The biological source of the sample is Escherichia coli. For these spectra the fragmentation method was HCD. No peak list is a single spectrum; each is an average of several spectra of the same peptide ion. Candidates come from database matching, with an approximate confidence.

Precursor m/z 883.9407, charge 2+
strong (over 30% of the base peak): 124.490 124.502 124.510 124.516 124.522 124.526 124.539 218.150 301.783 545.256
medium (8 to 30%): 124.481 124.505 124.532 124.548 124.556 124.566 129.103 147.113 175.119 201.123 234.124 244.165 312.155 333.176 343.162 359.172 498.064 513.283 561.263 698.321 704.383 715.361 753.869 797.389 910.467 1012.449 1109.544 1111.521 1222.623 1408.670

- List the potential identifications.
  ISINEVVC[+57.0215]HGIPDDAK
Match confidence: almost certain, 99%

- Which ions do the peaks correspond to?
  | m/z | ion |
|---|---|
| 129.103 | y1-H2O+ |
| 147.113 | y1+ |
| 201.123 | b2+ |
| 218.150 | y2+ |
| 333.176 | y3+ |
| 343.162 | internal-NEV |
| 359.172 | internal-VVC[+57.0215] |
| 545.256 | y5+ |
| 715.361 | y7+ |
| 1012.449 | y9+ |
| 1109.544 | b10+ |
| 1111.521 | y10+ |
| 1222.623 | b11+ |

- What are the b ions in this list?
  b2, b10 and b11.

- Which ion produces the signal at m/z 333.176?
  m/z 333.176 = y3+; the last 3 residues (DAK), charge 1+.

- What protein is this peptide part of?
  Methionine aminopeptidase (map, P0AE18), residues 71 to 86.